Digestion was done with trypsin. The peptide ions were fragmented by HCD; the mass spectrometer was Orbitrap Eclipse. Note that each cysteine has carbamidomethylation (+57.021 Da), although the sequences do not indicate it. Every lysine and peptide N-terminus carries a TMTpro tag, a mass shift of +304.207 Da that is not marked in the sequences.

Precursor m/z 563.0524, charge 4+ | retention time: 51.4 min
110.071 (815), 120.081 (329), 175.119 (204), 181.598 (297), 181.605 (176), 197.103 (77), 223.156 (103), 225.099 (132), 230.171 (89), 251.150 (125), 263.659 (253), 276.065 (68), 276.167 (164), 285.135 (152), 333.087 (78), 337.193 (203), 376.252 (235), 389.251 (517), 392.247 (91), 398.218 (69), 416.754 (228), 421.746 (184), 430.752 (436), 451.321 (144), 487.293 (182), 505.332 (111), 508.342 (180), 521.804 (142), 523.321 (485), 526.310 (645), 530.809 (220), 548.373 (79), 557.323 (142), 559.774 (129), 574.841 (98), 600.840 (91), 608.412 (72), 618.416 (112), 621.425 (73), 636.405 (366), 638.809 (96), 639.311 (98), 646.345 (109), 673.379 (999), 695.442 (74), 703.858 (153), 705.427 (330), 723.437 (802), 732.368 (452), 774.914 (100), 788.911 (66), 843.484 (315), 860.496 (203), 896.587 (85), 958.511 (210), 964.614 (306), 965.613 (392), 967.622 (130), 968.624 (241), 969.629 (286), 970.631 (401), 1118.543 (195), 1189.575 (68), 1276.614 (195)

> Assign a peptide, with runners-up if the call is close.
AFLSHISACDGIFHLTR [99%]

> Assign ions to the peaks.
110.071 (H immonium), 120.081 (F immonium), 175.119 (y(1)), 197.103 (int SH-CO), 223.156 (int HI-CO), 225.099 (int SH), 251.150 (int HI), 263.659 (y(4)(2+)), 276.065 (int CD), 276.167 (y(2)), 285.135 (int FH), 333.087 (int CDG), 337.193 (y(5)(2+)), 376.252 (b(1)), 389.251 (y(3)), 398.218 (int IFH), 421.746 (b(5)-H2O(2+)), 430.752 (b(5)(2+)), 487.293 (b(6)(2+)), 521.804 (b(7)-H2O(2+)), 523.321 (b(2)), 526.310 (y(4)), 530.809 (b(7)(2+)), 557.323 (b(8)-H2O(2+)), 559.774 (y(9)(2+)), 608.412 (a(3)), 636.405 (b(3)), 638.809 (y(11)(2+)), 639.311 (y(11)(2+) isotope), 646.345 (b(9)(2+)), 673.379 (y(5)), 695.442 (a(4)), 703.858 (b(10)(2+)), 705.427 (b(4)-H2O), 723.437 (b(4)), 732.368 (b(11)(2+)), 788.911 (b(12)(2+)), 843.484 (y(7)), 860.496 (b(5)), 958.511 (y(8)), 1118.543 (y(9)), 1189.575 (y(10)), 1276.614 (y(11))

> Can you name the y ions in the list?
y1, y2, y3, y4, y5, y7, y8, y9, y10 and y11.

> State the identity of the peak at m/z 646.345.
Ion b(9)(2+) is the peak at m/z 646.345: the first 9 residues (AFLSHISAC), charge 2+.